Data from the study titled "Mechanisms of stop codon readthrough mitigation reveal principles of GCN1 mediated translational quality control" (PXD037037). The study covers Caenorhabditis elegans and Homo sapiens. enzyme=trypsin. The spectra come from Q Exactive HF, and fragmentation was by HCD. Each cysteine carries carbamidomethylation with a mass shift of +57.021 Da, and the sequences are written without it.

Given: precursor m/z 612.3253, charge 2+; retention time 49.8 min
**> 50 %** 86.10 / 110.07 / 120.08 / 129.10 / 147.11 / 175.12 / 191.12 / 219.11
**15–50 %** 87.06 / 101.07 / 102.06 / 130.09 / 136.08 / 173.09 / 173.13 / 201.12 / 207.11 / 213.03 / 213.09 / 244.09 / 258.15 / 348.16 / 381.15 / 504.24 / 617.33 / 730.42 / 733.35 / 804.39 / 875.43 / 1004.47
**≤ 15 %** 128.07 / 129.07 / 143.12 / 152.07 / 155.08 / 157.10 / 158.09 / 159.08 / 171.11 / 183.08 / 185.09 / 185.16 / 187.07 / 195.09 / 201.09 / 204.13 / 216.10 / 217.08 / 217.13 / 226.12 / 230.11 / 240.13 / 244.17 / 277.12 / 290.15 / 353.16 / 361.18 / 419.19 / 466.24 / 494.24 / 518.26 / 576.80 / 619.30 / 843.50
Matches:
  AN[Deamidated]GHLLLNNEK [0.99]
Mods: deamidation on N2; Elemental formula: C52H86N16O18; Calculated monoisotopic mass: 1222.6306 Da; Precursor error: +4.4 ppm; Share of listed intensity explained: 39%; Cleavages seen: 8 of 10; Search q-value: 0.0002; Organism: Caenorhabditis elegans; Precursor neutral mass: 1222.636 Da
Peak assignments: 147.11 (y1), 504.24 (y4), 617.33 (y5), 730.42 (y6), 843.50 (y7), 576.80 (y10^2), 187.07 (b2), 244.09 (b3), 381.15 (b4), 494.24 (b5), 129.10 (y1-H2O), 130.09 (y1-NH3), 258.15 (y2-H2O), 466.24 (b9-NH3^2), 159.08 (a2), 216.10 (a3), 353.16 (a4), 86.10 (imm. L/I), 87.06 (imm. N), 102.06 (imm. E), 110.07 (imm. H)